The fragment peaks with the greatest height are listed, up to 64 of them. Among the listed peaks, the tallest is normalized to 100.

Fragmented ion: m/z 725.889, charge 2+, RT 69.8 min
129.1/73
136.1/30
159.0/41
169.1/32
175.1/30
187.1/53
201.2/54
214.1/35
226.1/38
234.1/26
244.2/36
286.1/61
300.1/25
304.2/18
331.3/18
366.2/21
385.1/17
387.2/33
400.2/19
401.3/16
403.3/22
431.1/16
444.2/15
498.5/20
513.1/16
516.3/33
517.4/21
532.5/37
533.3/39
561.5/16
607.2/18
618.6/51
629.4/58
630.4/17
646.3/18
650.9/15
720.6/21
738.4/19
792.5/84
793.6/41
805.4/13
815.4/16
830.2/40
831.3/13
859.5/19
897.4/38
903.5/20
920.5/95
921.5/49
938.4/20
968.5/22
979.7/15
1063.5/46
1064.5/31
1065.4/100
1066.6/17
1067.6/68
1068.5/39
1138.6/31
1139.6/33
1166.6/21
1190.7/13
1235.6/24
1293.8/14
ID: SAGPAFQYILVER
Chance of being right: 0.99
Matched intensity: 39% | Precursor neutral mass: 1449.763 Da | Peptide ends: one end was not made by the enzyme | Order not fixed by the main ion series: S1-A2
Fragment annotation:
ion	m/z
y1	175.1
y2	304.2
y3	403.3
y4	516.3
y5	629.4
y6	792.5
y7	920.5
y8	1067.6
y9	1138.6
y10	1235.6
y10^2	618.6
b2	159.0
y7-17	903.5
b5-18	366.2
b6-18	513.1
b8-17	805.4
immonium Y	136.1
y5 13C	630.4
y6 13C	793.6
y7 13C	921.5
y8 13C	1068.5

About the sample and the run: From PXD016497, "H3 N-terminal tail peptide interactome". Sample species: Xenopus laevis. Sample conditions: material: egg extract; extract: biotinylated H3.3 N-terminal tail peptide pull-down, streptavidin beads. The proteins underwent trypsin digestion. Acquired on Orbitrap Fusion with HCD. MS2 resolution: low (0.5 m/z tolerance).